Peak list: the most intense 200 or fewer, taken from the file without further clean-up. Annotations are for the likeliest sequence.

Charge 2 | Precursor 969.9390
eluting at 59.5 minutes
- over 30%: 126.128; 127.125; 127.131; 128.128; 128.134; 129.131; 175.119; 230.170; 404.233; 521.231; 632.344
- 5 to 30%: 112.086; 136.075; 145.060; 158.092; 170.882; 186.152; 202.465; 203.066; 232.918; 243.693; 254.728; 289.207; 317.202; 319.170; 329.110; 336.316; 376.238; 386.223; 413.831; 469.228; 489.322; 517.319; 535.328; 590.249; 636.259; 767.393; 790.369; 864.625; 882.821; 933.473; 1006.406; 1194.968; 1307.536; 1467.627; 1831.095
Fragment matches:
112.086 immonium R-NH3
126.128 reporter ion
127.125 reporter ion
127.131 reporter ion
128.128 reporter ion
128.134 reporter ion
129.131 reporter ion
145.060 internal-GS
158.092 y1-NH3
175.119 y1
203.066 internal-N[Deamidated]S
230.170 tag ion
289.207 a1
317.202 b1
376.238 a2
386.223 b2-H2O
404.233 b2
489.322 a3
517.319 b3
521.231 y5
632.344 b4
636.259 y6
933.473 b7
1006.406 y10
1307.536 y13
Assignment: [TMT6plex]-SSIN[Deamidated]SVDGESPN[Deamidated]GSSDR (confident)
Modifications: a TMT 6/10/11-plex tag on the N-terminus, deamidation on N4 and deamidation on N12
Chemical formula: C73[13C]4H124N21[15N]O36
Calculated monoisotopic mass: 1937.8653 Da
Error: -1.0 ppm
Intensity explained: 84%
Bond coverage: 8 of 16
Protein match: TBC1 domain family member 23 (TBC1D23, Q9NUY8)
Measured neutral mass: 1937.863 Da

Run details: Material from Homo sapiens was analysed. Recorded for this sample: strain: KKU-055; material: biliary tract cancer cells; extract: whole proteome. Cleavage enzyme: trypsin. Mass spectrometer: Q Exactive.